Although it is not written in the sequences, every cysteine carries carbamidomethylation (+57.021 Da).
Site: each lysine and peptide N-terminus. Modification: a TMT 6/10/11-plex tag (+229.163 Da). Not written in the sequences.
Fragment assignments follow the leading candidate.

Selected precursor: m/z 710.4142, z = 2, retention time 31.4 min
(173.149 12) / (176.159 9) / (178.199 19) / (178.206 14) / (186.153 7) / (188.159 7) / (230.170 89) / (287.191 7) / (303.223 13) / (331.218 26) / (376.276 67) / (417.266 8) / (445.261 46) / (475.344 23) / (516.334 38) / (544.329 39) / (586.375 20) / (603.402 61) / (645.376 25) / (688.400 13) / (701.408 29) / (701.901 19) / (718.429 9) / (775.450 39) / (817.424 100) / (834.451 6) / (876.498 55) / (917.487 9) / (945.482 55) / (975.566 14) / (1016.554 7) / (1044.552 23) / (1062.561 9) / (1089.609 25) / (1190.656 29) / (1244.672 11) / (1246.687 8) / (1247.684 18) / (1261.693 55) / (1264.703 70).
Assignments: 376.276 is y1+ +K; 475.344 is y2+ +V; 603.402 is y3+ +Q; 718.429 is y4+ +D; 775.450 is y5+ +G; 876.498 is y6+ +T; 975.566 is y7+ +V; 1089.609 is y8+ +N; 331.218 is b1+ +T; 445.261 is b2+ +N; 544.329 is b3+ +V; 645.376 is b4+ +T; 817.424 is b6+ +GD; 945.482 is b7+ +Q; 1044.552 is b8+ +V; 586.375 is y3-NH3+; 303.223 is a1+; 417.266 is a2+; 516.334 is a3+; 917.487 is a7+; 1016.554 is a8+; 701.408 is precursor-H2O++; 701.901 is precursor-NH3++; 230.170 is cleaved tag
Rank 1: TNVTGDQVK
Confidence in the match: 99%
Next best: nothing close
Modified residues: only the fixed ones; Calculated mass: 1418.8135 Da; Precursor error: +0.3 ppm; Intensity explained: 74%; Bond coverage: 8 of 8; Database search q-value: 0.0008; Source protein: Fructose-1,6-bisphosphatase 1 (Fbp1, Q9QXD6); Protein's organism: Mus musculus; Termini: one end was not made by the enzyme; Residues whose order the peaks leave open: none

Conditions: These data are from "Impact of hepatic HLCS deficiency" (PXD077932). The sample material stems from Mus musculus. Recorded for this sample: run type: fraction series; material: liver; genotype: Hlcs floxed; time: 24 h fasted; tmt mix: eGFP-injected control and iCre-injected Hlcs liver knockout; fraction: 13. The proteins had been digested by trypsin. Instrument: Orbitrap Fusion Lumos, HCD.